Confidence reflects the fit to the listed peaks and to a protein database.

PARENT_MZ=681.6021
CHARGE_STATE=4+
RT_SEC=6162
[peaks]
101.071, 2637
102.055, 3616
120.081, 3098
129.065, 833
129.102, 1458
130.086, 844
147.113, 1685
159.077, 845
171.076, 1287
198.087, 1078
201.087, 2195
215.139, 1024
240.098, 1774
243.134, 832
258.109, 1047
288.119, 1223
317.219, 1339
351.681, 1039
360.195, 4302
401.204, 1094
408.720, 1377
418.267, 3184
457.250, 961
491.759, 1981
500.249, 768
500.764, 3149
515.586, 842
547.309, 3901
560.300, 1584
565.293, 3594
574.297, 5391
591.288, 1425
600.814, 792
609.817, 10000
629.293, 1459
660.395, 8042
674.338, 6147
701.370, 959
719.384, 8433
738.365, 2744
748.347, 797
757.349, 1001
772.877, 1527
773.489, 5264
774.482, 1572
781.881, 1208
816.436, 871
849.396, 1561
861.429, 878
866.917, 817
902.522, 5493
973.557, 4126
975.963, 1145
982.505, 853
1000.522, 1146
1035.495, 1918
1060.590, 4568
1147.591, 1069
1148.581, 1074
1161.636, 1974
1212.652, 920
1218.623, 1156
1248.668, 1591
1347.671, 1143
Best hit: KPIH[Carbamidomethyl]ADPPSFAEQSTSAEILETGIK (low); alternatively KPIHAD[Carbamidomethyl]PPSFAEQSTSAEILETGIK (very low); alternatively K[Carbamidomethyl]PIHADPPSFAEQSTSAEILETGIK (very low)
Localization is not certain.
Measured neutral mass: 2722.379 Da
Peak annotations (top candidate): {"147.113": "y1", "317.219": "y3", "418.267": "y4", "547.309": "y5", "660.395": "y6", "902.522": "y8", "973.557": "y9", "1060.590": "y10", "1161.636": "y11", "1248.668": "y12", "719.384": "b6", "360.195": "b6++", "816.436": "b7", "408.720": "b7++", "457.250": "b8++", "1000.522": "b9", "500.764": "b9++", "1147.591": "b10", "574.297": "b10++", "1218.623": "b11", "609.817": "b11++", "1347.671": "b12", "674.338": "b12++", "738.365": "b13++", "781.881": "b14++", "975.963": "b18++", "129.102": "y1-H2O", "130.086": "y1-NH3", "701.370": "b6-H2O", "351.681": "b6-NH3++", "982.505": "b9-H2O", "491.759": "b9-H2O++", "565.293": "b10-H2O++", "600.814": "b11-H2O++", "772.877": "b14-H2O++", "866.917": "b16-H2O++", "159.077": "int. SA", "201.087": "int. AE", "215.139": "int. EI-CO", "240.098": "int. EQ-H2O", "243.134": "int. EI", "258.109": "int. EQ", "288.119": "int. SAE", "401.204": "int. SAEI", "500.249": "int. PPSFA", "591.288": "int. PIH[Carbamidomethyl]AD", "629.293": "int. PPSFAE", "101.071": "imm Q", "102.055": "imm E", "120.081": "imm F"}

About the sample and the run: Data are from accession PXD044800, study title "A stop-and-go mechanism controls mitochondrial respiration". The sample material stems from Saccharomyces cerevisiae. The study asks how assembly of respiratory complex IV and ATP synthase (complex V) is coordinated in yeast mitochondria, identifying the protein Mra1 as a brake on complex IV assembly. Mitochondria from wild-type and knockout yeast were analysed by complexome profiling (blue-native gel slices) and by differential label-free proteomics of triplicate mitochondrial preparations. Mitochondria solubilised in digitonin for blue-native PAGE slices, or in Laemmli buffer for SDS-PAGE sections; in-gel tryptic digestion; nano-LC C18 reversed phase; Orbitrap Exploris 480, positive mode, data-dependent HCD MS/MS, label-free. Sample details: material: mitochondria. Protease used: trypsin. Spectra from Orbitrap Exploris 480.